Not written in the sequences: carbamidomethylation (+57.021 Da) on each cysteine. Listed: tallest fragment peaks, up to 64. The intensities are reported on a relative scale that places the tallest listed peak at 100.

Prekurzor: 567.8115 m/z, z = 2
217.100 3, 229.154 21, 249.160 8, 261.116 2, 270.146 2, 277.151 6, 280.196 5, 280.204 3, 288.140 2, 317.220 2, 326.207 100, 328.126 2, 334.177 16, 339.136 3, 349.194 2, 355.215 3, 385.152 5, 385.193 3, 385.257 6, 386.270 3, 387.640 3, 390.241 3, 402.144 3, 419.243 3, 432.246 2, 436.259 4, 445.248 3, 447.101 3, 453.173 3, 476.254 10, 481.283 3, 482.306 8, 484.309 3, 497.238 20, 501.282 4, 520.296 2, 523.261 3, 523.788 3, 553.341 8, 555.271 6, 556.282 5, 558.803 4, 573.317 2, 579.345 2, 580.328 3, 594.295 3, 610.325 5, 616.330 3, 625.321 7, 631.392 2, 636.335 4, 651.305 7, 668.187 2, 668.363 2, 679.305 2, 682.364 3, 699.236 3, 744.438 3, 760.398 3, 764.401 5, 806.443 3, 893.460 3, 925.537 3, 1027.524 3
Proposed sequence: GYIYIAQPPL (near certain, 98%)
PTMs: none
Elemental formula: C56H83N11O14
Share of listed intensity explained: 49%
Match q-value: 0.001
Taxon: Caulobacter vibrioides
Termini: one end was not made by the enzyme
Fragment assignments: 229.154: y2, 326.207: y3, 334.177: b3, 497.238: b4, 610.325: b5, 558.803: parent-H2O++, 249.160: int YI-CO, 277.151: int YI, 390.241: int IYI

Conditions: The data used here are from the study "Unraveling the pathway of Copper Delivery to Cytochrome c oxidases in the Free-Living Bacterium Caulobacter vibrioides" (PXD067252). Origin (species): Caulobacter vibrioides NA1000. Experimental condition: strain: NA1000; material: whole cells. Digestion was done with trypsin. The mass spectrometer was timsTOF Pro.